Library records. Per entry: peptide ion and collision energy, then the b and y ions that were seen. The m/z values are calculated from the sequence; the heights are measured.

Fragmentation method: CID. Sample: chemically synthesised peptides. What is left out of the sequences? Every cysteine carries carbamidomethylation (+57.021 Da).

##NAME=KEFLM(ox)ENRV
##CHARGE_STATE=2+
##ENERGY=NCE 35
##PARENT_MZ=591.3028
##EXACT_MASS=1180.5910
|m/z (Th)|height|ion|
|:---|:---|:---|
|258.1448|147|b(2)|
|259.1401|19|y(4)²⁺|
|274.1874|52|y(2)|
|332.6578|12|y(5)²⁺|
|388.2303|721|y(3)|
|389.1998|161|y(6)²⁺|
|405.2133|139|b(3)|
|462.7340|37|y(7)²⁺|
|517.2729|344|y(4)|
|518.2973|312|b(4)|
|527.2553|42|y(8)²⁺|
|532.7633|343|b(8)²⁺|
|664.3083|482|y(5)|
|665.3327|177|b(5)|
|777.3923|427|y(6)|
|794.3753|294|b(6)|
|908.4182|39|b(7)|
|924.4608|1000|y(7)|
|1053.5034|838|y(8)|
|1064.5193|16|b(8)|

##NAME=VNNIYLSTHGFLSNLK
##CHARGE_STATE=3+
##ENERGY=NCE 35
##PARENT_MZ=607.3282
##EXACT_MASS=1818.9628
|m/z (Th)|height|ion|
|:---|:---|:---|
|214.1186|84|b(2)|
|231.1396|2|y(4)²⁺|
|260.1969|4|y(2)|
|287.6816|5|y(5)²⁺|
|328.1616|71|b(3)|
|361.2158|7|y(6)²⁺|
|374.2398|10|y(3)|
|441.2456|102|b(4)|
|458.2560|21|y(8)²⁺|
|461.2718|35|y(4)|
|508.7798|47|y(9)²⁺|
|521.7695|29|b(9)²⁺|
|550.2802|25|b(10)²⁺|
|552.2958|117|y(10)²⁺|
|574.3559|53|y(5)|
|608.8379|4|y(11)²⁺|
|623.8144|19|b(11)²⁺|
|680.3564|9|b(12)²⁺|
|690.3695|1000|y(12)²⁺|
|717.3930|31|b(6)|
|721.4243|9|y(6)|
|746.9116|269|y(13)²⁺|
|778.4457|55|y(7)|
|780.8939|22|b(14)²⁺|
|803.9330|781|y(14)²⁺|
|804.4250|781|b(7)|
|837.4359|18|b(15)²⁺|
|860.9545|251|y(15)²⁺|
|905.4727|14|b(8)|
|915.5047|12|y(8)|
|1016.5524|5|y(9)|
|1042.5316|3|b(9)|
|1099.5531|6|b(10)|
|1103.5844|5|y(10)|
|1216.6685|1|y(11)|
|1246.6215|1|b(11)|

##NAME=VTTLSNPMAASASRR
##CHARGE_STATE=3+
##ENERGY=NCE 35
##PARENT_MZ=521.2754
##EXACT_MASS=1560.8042
|m/z (Th)|height|ion|
|:---|:---|:---|
|175.1190|1|y(1)|
|201.1234|64|b(2)|
|288.6642|1|y(5)²⁺|
|302.1711|6|b(3)|
|324.1828|1|y(6)²⁺|
|331.2201|1|y(2)|
|359.7014|3|y(7)²⁺|
|415.2551|18|b(4)|
|418.2521|2|y(3)|
|473.7480|14|y(9)²⁺|
|489.2892|8|y(4)|
|502.2871|4|b(5)|
|530.7695|22|y(10)²⁺|
|574.2855|213|y(11)²⁺|
|576.3212|1|y(5)|
|616.3301|2|b(6)|
|630.8275|67|y(12)²⁺|
|647.3583|2|y(6)|
|681.3513|1000|y(13)²⁺|
|694.3536|2|b(14)²⁺|
|718.3954|3|y(7)|
|731.8752|79|y(14)²⁺|
|849.4360|1|y(8)|

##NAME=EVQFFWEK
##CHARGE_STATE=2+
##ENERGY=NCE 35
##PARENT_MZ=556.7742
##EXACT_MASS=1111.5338
|m/z (Th)|height|ion|
|:---|:---|:---|
|229.1183|56|b(2)|
|276.1554|122|y(2)|
|305.1552|1|y(4)²⁺|
|357.1768|63|b(3)|
|442.7187|340|y(6)²⁺|
|462.2347|984|y(3)|
|492.2529|13|y(7)²⁺|
|504.2453|29|b(4)|
|609.3031|1000|y(4)|
|651.3137|30|b(5)|
|756.3715|917|y(5)|
|837.3930|14|b(6)|
|884.4301|293|y(6)|
|966.4356|28|b(7)|
|983.4985|1|y(7)|

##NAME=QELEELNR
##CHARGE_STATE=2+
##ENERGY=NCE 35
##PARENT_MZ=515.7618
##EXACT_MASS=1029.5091
|m/z (Th)|height|ion|
|:---|:---|:---|
|175.1190|184|y(1)|
|258.1085|204|b(2)|
|266.1479|1|y(4)²⁺|
|289.1619|568|y(2)|
|371.1925|115|b(3)|
|387.2112|455|y(6)²⁺|
|402.2459|805|y(3)|
|500.2351|130|b(4)|
|531.2885|1000|y(4)|
|629.2777|32|b(5)|
|660.3311|579|y(5)|
|742.3618|43|b(6)|
|773.4152|356|y(6)|
|856.4047|60|b(7)|
|902.4578|26|y(7)|

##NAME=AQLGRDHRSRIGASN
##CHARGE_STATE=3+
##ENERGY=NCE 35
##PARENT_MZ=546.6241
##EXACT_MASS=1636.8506
|m/z (Th)|height|ion|
|:---|:---|:---|
|200.1030|2|b(2)|
|220.0928|1|y(2)|
|313.1870|1|b(3)|
|348.1514|1|y(4)|
|370.2085|1|b(4)|
|389.7014|1|b(7)²⁺|
|430.7385|3|y(8)²⁺|
|461.2354|1|y(5)|
|467.7519|4|b(8)²⁺|
|499.2679|1000|y(9)²⁺|
|511.2679|4|b(9)²⁺|
|526.3096|5|b(5)|
|556.7814|1|y(10)²⁺|
|589.3185|2|b(10)²⁺|
|617.3365|1|y(6)|
|634.8320|1|y(11)²⁺|
|641.3365|518|b(6)|
|645.8605|1|b(11)²⁺|
|663.3427|1|y(12)²⁺|
|674.3713|1|b(12)²⁺|
|704.3686|6|y(7)|
|709.8898|1|b(13)²⁺|
|719.8847|3|y(13)²⁺|
|753.4058|1|b(14)²⁺|
|778.3954|1|b(7)|
|997.5286|1|y(9)|

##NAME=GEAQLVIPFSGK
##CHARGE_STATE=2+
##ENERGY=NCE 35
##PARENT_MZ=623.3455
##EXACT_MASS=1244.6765
|m/z (Th)|height|ion|
|:---|:---|:---|
|187.0713|23|b(2)|
|204.1343|16|y(2)|
|258.1085|62|b(3)|
|291.1663|30|y(3)|
|374.2236|4|y(7)²⁺|
|386.1670|53|b(4)|
|430.7657|5|y(8)²⁺|
|438.2347|20|y(4)|
|494.7949|51|y(9)²⁺|
|499.2511|320|b(5)|
|530.3135|209|y(10)²⁺|
|535.2875|1000|y(5)|
|594.8348|66|y(11)²⁺|
|598.3195|551|b(6)|
|648.3715|840|y(6)|
|711.4036|800|b(7)|
|747.4399|665|y(7)|
|808.4564|19|b(8)|
|860.5240|292|y(8)|
|955.5247|35|b(9)|
|988.5826|48|y(9)|
|1042.5568|53|b(10)|
|1059.6198|27|y(10)|
|1099.5782|5|b(11)|

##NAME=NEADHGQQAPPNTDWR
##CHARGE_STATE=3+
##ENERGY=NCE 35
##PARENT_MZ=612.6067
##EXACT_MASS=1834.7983
|m/z (Th)|height|ion|
|:---|:---|:---|
|175.1190|2|y(1)|
|181.1028|2|y(2)²⁺|
|244.0928|19|b(2)|
|284.1115|3|b(5)²⁺|
|315.1299|9|b(3)|
|346.1616|3|y(5)²⁺|
|361.1983|176|y(2)|
|376.6516|9|b(7)²⁺|
|394.6879|19|y(6)²⁺|
|430.1569|5|b(4)|
|440.6808|127|b(8)²⁺|
|443.2143|1000|y(7)²⁺|
|476.1994|794|b(9)²⁺|
|476.2252|794|y(3)|
|478.7329|96|y(8)²⁺|
|542.7621|11|y(9)²⁺|
|567.2158|10|b(5)|
|573.2521|16|b(11)²⁺|
|577.2729|42|y(4)|
|606.7914|23|y(10)²⁺|
|624.2372|2|b(6)|
|630.2736|18|b(12)²⁺|
|635.3022|5|y(11)²⁺|
|680.7974|6|b(13)²⁺|
|691.3158|13|y(5)|
|738.3109|96|b(14)²⁺|
|752.2958|36|b(7)|
|788.3686|219|y(6)|
|796.8636|203|y(14)²⁺|
|831.3506|10|b(15)²⁺|
|861.3849|3|y(15)²⁺|
|880.3544|44|b(8)|
|885.4213|740|y(7)|
|951.3915|618|b(9)|
|956.4584|35|y(8)|
|1048.4442|1|b(10)|
|1145.4971|1|b(11)|
|1259.5399|1|b(12)|

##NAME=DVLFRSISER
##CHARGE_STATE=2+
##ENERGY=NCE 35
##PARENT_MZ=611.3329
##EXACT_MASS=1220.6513
|m/z (Th)|height|ion|
|:---|:---|:---|
|175.1190|27|y(1)|
|215.1026|32|b(2)|
|296.1585|1|y(5)²⁺|
|304.1616|11|y(2)|
|316.1818|1|b(5)²⁺|
|328.1867|22|b(3)|
|374.2090|26|y(6)²⁺|
|391.1936|34|y(3)|
|416.2398|1|b(7)²⁺|
|447.7432|24|y(7)²⁺|
|459.7558|1|b(8)²⁺|
|475.2551|5|b(4)|
|504.2776|96|y(4)|
|504.2853|96|y(8)²⁺|
|524.2771|1|b(9)²⁺|
|553.8195|1000|y(9)²⁺|
|591.3097|135|y(5)|
|631.3562|32|b(5)|
|718.3882|16|b(6)|
|747.4108|4|y(6)|
|831.4723|43|b(7)|
|894.4792|5|y(7)|
|918.5043|33|b(8)|
|1007.5632|1|y(8)|
|1047.5470|163|b(9)|

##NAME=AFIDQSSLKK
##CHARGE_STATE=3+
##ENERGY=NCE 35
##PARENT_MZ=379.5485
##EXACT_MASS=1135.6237
|m/z (Th)|height|ion|
|:---|:---|:---|
|147.1128|4|y(1)|
|219.1128|178|b(2)|
|238.1656|2|y(4)²⁺|
|275.2078|1|y(2)|
|281.6816|2|y(5)²⁺|
|332.1969|20|b(3)|
|345.7109|34|y(6)²⁺|
|388.2918|1|y(3)|
|403.2243|143|y(7)²⁺|
|447.2238|5|b(4)|
|459.7664|1000|y(8)²⁺|
|475.3239|1|y(4)|
|533.3006|116|y(9)²⁺|
|562.3559|4|y(5)|
|575.2824|1|b(5)|
|662.3144|1|b(6)|
|690.4145|1|y(6)|
|805.4414|1|y(7)|
|862.4305|1|b(8)|

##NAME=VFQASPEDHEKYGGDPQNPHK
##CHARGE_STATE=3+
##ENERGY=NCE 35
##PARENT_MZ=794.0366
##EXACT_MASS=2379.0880
|m/z (Th)|height|ion|
|:---|:---|:---|
|247.1441|26|b(2)|
|248.1373|11|y(4)²⁺|
|284.1717|8|y(2)|
|312.1666|5|y(5)²⁺|
|360.6930|46|y(6)²⁺|
|375.2027|123|b(3)|
|381.2245|47|y(3)|
|418.2065|40|y(7)²⁺|
|446.2398|59|b(4)|
|475.2279|11|y(9)²⁺|
|495.2674|31|y(4)|
|506.2302|8|b(9)²⁺|
|533.2719|65|b(5)|
|556.7596|56|y(10)²⁺|
|620.8071|45|y(11)²⁺|
|623.3260|12|y(5)|
|630.3246|27|b(6)|
|634.7990|64|b(11)²⁺|
|685.3284|50|y(12)²⁺|
|716.3306|99|b(12)²⁺|
|720.3787|798|y(6)|
|744.8413|67|b(13)²⁺|
|753.8578|146|y(13)²⁺|
|759.3672|37|b(7)|
|773.3521|80|b(14)²⁺|
|811.3713|70|y(14)²⁺|
|830.8655|865|b(15)²⁺|
|835.4057|26|y(7)|
|874.3941|52|b(8)|
|879.3919|7|b(16)²⁺|
|892.4272|61|y(8)|
|924.4190|1000|y(16)²⁺|
|943.4212|34|b(17)²⁺|
|949.4486|121|y(9)|
|967.9350|742|y(17)²⁺|
|1000.4427|80|b(18)²⁺|
|1003.4536|942|y(18)²⁺|
|1011.4531|21|b(9)|
|1067.4829|403|y(19)²⁺|
|1112.5120|83|y(10)|
|1117.4985|70|b(20)²⁺|
|1140.4956|25|b(10)|
|1240.6069|18|y(11)|
|1268.5906|36|b(11)|
|1369.6495|8|y(12)|
|1506.7084|8|y(13)|
|1660.7238|17|b(15)|
|1847.8307|1|y(16)|

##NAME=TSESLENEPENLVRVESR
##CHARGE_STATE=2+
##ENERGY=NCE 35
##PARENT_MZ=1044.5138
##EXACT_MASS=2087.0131
|m/z (Th)|height|ion|
|:---|:---|:---|
|318.1296|7|b(3)|
|391.1936|35|y(3)|
|405.1616|11|b(4)|
|490.2620|110|y(4)|
|518.2457|12|b(5)|
|551.3042|6|y(9)²⁺|
|599.8306|564|y(10)²⁺|
|646.3631|38|y(5)|
|647.2883|33|b(6)|
|664.3519|68|y(11)²⁺|
|721.3734|634|y(12)²⁺|
|745.4315|31|y(6)|
|761.3312|26|b(7)|
|785.8947|49|y(13)²⁺|
|799.8865|49|b(14)²⁺|
|842.4366|104|y(14)²⁺|
|849.4207|3|b(15)²⁺|
|858.5156|44|y(7)|
|885.9527|1000|y(15)²⁺|
|890.3738|162|b(8)|
|913.9420|31|b(16)²⁺|
|950.4739|97|y(16)²⁺|
|957.4580|5|b(17)²⁺|
|972.5585|358|y(8)|
|987.4266|7|b(9)|
|1101.6011|4|y(9)|
|1116.4691|38|b(10)|
|1198.6538|536|y(10)|
|1230.5121|10|b(11)|
|1327.6964|18|y(11)|
|1343.5962|29|b(12)|
|1441.7394|24|y(12)|
|1442.6646|29|b(13)|
|1570.7820|14|y(13)|
|1598.7656|66|b(14)|
|1683.8661|2|y(14)|
|1697.8341|48|b(15)|
|1826.8767|544|b(16)|
|1913.9087|66|b(17)|

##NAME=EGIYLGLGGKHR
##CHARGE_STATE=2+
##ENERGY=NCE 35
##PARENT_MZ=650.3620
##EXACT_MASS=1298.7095
|m/z (Th)|height|ion|
|:---|:---|:---|
|187.0713|11|b(2)|
|300.1554|106|b(3)|
|312.1779|188|y(2)|
|334.2036|59|y(6)²⁺|
|362.7143|42|y(7)²⁺|
|419.2563|83|y(8)²⁺|
|440.2728|66|y(3)|
|463.2187|85|b(4)|
|497.2943|169|y(4)|
|500.7880|363|y(9)²⁺|
|554.3157|500|y(5)|
|557.3300|134|y(10)²⁺|
|563.3062|35|b(11)²⁺|
|576.3028|140|b(5)|
|585.8408|331|y(11)²⁺|
|633.3243|297|b(6)|
|667.3998|180|y(6)|
|724.4213|1000|y(7)|
|746.4083|67|b(7)|
|803.4298|45|b(8)|
|837.5054|341|y(8)|
|860.4512|34|b(9)|
|988.5462|99|b(10)|
|1000.5687|172|y(9)|
|1125.6051|37|b(11)|
|1170.6742|24|y(11)|